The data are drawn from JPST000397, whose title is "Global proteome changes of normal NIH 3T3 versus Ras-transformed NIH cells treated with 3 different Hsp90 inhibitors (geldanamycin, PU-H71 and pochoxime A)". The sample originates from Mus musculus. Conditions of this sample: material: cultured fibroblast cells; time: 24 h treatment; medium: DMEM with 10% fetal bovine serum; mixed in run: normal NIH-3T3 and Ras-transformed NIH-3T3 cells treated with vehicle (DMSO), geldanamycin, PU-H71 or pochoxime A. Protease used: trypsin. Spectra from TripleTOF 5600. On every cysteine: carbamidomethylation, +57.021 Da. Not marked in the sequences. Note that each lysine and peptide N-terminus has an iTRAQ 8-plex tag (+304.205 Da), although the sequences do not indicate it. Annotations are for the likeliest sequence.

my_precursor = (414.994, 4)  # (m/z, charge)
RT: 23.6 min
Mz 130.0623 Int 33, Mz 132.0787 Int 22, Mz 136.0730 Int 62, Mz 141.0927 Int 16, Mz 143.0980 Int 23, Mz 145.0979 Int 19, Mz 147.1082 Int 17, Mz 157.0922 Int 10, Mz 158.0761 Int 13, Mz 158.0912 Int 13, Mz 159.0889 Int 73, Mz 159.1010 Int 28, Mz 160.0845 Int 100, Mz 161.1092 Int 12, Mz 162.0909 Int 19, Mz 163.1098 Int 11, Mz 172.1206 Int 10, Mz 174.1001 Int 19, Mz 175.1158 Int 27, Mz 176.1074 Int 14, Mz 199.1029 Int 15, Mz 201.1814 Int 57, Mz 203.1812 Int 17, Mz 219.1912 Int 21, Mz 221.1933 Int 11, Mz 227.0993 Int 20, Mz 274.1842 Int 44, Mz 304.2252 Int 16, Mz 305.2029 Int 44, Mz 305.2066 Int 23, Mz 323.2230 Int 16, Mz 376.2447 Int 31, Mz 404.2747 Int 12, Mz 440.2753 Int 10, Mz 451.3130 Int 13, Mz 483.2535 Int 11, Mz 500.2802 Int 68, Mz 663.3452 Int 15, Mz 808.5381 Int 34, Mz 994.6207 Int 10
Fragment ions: 175.1158 -> y1 +R | 274.1842 -> y2 +V | 500.2802 -> y4 +PE | 663.3452 -> y5 +Y | 376.2447 -> b1 +A | 808.5381 -> b2 +K | 994.6207 -> b3 +W | 158.0912 -> y1-NH3 | 483.2535 -> y4-NH3 | 136.0730 -> imm Y | 159.0889 -> imm W | 305.2066 -> cleaved tag
Peptide: AKWYPEVR (prob. 0.99)
Chemical formula: C64[13C]14H121N19[15N]2O18
Calculated mass: 1655.9609 Da
Intensity explained: 40%
Cleavages seen: 6 of 7
Observed mass: 1655.947 Da
Order taken from the database: P5-E6